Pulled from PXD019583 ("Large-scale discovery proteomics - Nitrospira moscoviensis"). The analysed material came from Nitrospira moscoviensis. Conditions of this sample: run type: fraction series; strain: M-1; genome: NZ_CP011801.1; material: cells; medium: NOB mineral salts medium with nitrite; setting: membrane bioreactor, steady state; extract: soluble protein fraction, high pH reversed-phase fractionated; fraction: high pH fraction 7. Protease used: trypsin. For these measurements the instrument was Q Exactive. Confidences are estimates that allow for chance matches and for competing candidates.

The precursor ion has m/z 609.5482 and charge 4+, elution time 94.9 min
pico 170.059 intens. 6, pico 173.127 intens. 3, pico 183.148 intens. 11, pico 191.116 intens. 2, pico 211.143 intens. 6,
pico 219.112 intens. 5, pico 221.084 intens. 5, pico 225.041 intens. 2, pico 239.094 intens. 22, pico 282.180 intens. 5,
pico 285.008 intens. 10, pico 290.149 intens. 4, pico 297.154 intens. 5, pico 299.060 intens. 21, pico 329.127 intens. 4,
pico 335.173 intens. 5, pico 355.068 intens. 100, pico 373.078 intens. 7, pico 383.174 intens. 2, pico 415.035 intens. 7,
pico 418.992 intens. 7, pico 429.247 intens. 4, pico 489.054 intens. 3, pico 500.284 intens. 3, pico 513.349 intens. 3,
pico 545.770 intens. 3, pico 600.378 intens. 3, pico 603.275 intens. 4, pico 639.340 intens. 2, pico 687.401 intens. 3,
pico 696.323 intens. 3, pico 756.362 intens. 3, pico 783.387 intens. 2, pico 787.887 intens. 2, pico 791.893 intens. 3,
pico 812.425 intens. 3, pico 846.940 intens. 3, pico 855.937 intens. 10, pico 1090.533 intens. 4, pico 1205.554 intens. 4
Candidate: AGMSVPIAFAVWDGANIERN[+0.9840]GMK
Confidence: low
Measured neutral mass: 2434.164 Da
What each peak is: 335.173 = y3 | 1090.533 = y10 | 545.770 = y10++ | 1205.554 = y11 | 603.275 = y11++ | 696.323 = y12++ | 329.127 = b4-H2O